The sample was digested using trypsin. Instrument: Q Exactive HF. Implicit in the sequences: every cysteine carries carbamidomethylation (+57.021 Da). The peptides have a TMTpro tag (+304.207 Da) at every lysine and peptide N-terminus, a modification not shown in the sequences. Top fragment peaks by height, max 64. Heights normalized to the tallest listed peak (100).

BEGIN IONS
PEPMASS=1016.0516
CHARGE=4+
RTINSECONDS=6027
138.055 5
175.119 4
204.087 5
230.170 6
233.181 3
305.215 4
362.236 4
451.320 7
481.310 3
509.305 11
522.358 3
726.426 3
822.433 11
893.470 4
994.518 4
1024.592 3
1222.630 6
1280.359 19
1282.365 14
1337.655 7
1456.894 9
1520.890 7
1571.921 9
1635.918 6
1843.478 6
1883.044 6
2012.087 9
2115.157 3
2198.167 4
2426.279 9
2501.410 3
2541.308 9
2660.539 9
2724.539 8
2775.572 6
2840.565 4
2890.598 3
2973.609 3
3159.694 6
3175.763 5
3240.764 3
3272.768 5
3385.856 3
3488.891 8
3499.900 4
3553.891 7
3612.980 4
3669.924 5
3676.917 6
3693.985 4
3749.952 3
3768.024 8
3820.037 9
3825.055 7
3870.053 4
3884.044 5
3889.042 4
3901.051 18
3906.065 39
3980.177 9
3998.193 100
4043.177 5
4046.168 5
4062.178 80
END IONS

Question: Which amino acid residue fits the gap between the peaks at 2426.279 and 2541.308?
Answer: The peaks are 115.029 apart, matching aspartate (D) with residue mass 115.027.

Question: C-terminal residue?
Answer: Arginine, symbol R.

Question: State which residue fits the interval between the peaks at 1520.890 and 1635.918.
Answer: The gap is 115.028, which matches aspartate (D), residue mass 115.027.

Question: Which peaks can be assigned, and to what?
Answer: y1 +R 175.119, y10 1520.890, y11 +D 1635.918, y17 2724.539, b1 +G 362.236, b2 +F 509.305, b5 +PTD 822.433, b6 +A 893.470, b7 +T 994.518, b9 +LD 1222.630, b10 +D 1337.655, b12 +IK 1883.044, b13 +E 2012.087, b14 +W 2198.167, b16 +LD 2426.279, b17 +D 2541.308, b18 +K 2973.609, y6-CH4SO 726.426, y9-CH4SO 1024.592, y10-CH4SO 1456.894, y11-CH4SO 1571.921, y15-CH4SO 2115.157, y17-CH4SO 2660.539, y18-CH4SO 2775.572, y19-CH4SO 2890.598, y22-CH4SO 3175.763, y25-CH4SO 3488.891, b26-NH3 3870.053, a2 481.310, tag ion 305.215

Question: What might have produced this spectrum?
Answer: GFPTDATLDDIKEWLDDKGQILNIQM(ox)R [high]

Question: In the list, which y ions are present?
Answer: y1, y10, y11 and y17.